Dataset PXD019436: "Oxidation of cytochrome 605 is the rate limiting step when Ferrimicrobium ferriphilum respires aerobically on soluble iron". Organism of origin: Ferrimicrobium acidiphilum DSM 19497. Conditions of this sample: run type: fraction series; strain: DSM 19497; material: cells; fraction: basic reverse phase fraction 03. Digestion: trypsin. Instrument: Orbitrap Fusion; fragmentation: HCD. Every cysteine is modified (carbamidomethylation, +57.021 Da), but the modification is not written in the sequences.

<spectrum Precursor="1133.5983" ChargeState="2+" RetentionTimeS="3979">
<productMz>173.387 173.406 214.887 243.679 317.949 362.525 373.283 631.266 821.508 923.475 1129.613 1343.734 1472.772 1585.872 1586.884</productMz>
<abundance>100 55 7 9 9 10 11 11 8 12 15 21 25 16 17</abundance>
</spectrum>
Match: YAIADFLETLEENVDGLLLK
Chance of being right: 0.90
Formula: C104H164N22O34 | Protein: Uncharacterized protein (FEAC_14840, A0A0D8FWP8) | Location: 287-306 | Species: Ferrimicrobium acidiphilum | Measured neutral mass: 2265.182 Da | Order not fixed by the main ion series: Y1-F6, T9-L10, E11-L17, L18-K20
Labelled peaks: 373.283 (y3) | 1129.613 (y10) | 1343.734 (y12) | 1472.772 (y13) | 1585.872 (y14) | 1586.884 (y14 M+1)